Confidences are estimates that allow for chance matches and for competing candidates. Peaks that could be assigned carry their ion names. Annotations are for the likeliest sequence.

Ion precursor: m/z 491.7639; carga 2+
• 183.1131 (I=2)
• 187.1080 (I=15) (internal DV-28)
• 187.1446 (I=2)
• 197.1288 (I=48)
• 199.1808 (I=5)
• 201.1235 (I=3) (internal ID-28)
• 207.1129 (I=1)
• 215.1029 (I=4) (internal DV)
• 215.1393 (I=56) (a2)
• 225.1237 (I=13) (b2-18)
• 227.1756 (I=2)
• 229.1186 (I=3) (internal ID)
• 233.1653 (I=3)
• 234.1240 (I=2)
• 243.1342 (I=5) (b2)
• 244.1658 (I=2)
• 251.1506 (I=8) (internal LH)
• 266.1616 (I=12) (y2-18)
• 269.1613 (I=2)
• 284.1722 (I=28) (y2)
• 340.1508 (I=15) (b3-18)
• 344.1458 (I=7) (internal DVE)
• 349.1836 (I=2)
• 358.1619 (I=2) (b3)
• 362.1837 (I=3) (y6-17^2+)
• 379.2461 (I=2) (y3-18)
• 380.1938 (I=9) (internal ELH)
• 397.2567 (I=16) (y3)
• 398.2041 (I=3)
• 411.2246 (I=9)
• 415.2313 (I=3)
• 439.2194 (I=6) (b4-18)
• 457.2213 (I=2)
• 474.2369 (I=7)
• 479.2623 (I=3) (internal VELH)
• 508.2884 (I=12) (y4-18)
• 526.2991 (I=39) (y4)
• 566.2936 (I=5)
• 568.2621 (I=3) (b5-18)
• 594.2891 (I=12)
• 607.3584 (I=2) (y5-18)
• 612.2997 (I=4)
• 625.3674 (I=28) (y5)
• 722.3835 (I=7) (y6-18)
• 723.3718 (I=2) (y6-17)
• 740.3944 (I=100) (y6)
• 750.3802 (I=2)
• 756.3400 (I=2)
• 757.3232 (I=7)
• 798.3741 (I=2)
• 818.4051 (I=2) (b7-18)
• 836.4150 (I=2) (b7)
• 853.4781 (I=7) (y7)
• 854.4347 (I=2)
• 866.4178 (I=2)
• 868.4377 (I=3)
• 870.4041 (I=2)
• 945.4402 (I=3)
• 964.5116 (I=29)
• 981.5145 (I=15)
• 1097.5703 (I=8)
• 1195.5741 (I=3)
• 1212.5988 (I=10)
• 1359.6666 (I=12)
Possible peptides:
1) EIDVELHK | 0.99
Mods: none | Precursor mass error: +0.1 ppm | Explained intensity: 66% | Cleavages seen: 7 of 7 | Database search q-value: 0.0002 | Protein match: General transcriptional corepressor TUP1 (TUP1, P16649) | Organism: Saccharomyces cerevisiae | Neutral mass: 981.513 Da | Residues the ladder does not order: none

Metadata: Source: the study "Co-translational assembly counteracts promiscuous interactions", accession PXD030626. The biological source of the sample is Saccharomyces cerevisiae. The sample: material: affinity pull-down eluate. Peptides were generated by digestion with trypsin. The data come from Orbitrap Fusion Lumos. Fragment peaks have been charge-reduced to 1+ wherever their charge could be determined.